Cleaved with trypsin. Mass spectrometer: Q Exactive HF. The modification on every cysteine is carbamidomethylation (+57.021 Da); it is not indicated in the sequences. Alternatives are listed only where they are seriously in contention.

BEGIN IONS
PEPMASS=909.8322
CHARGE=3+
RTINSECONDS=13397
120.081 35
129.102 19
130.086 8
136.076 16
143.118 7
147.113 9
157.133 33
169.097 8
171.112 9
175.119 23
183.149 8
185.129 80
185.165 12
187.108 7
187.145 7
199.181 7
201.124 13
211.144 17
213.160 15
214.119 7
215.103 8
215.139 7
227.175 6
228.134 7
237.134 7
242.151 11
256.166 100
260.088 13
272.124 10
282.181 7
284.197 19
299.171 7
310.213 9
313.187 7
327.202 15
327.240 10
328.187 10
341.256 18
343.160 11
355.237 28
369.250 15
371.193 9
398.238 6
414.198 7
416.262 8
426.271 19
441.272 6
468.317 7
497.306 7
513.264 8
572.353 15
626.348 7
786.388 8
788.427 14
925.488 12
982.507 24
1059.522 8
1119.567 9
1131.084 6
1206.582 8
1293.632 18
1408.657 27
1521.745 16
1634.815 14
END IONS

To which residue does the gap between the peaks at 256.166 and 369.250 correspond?
Peak-to-peak difference 113.084; matches leucine or isoleucine (L/I), residue mass 113.084.

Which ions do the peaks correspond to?
143.118 internal-VA-CO, 157.133 a2, 171.112 internal-VA, 175.119 y1, 185.129 b2, 185.165 internal-LV-CO, 187.108 internal-VD-CO, 199.181 internal-LL-CO, 213.160 internal-LV, 215.103 internal-VD, 227.175 internal-LL, 228.134 internal-AGV, 242.151 internal-LQ, 256.166 b3, 272.124 internal-GVD, 284.197 internal-ALV, 299.171 internal-VAAG, 328.187 internal-DVL, 341.256 a4, 343.160 internal-AGVD, 355.237 internal-AALV, 369.250 b4, 371.193 internal-GVDV, 398.238 internal-GVLQ, 416.262 y3, 441.272 internal-DVLL, 468.317 b5, 572.353 y5, 788.427 y7, 925.488 y8, 982.507 y9, 1119.567 y10, 1293.632 y12, 1408.657 y13, 1521.745 y14, 1634.815 y15

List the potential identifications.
{"IAALVAAGVDVLLIDSSHGHSEGVLQR": "99%"}

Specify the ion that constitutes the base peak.
m/z 256.166 is due to b3, that is, the first 3 residues (IAA), charge 1+.

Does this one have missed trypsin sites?
Zero.